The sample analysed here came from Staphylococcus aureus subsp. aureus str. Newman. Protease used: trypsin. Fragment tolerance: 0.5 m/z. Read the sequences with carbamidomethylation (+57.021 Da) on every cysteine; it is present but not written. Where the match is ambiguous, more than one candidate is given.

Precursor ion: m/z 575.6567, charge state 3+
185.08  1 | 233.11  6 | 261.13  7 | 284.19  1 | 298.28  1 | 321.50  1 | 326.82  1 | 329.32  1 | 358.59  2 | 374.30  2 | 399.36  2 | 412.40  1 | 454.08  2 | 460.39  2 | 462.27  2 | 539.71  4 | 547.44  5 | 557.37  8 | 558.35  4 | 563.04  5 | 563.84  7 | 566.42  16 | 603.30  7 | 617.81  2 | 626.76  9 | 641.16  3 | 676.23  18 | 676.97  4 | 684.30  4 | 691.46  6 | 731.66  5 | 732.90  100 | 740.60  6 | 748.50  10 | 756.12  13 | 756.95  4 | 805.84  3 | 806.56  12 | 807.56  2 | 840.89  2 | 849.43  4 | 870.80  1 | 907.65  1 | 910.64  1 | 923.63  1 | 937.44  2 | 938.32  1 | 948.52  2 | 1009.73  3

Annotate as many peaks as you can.
  603.30 y5
  626.76 y11(2+)
  676.23 y12(2+)
  732.90 y13(2+)
  806.56 y14(2+)
  261.13 b2
  1009.73 b9
  691.46 b12-18(2+)
  748.50 b13-18(2+)
  233.11 a2

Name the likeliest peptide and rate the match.
- IFLVEK[+8.0142]GDVINYNGK[+8.0142], 99%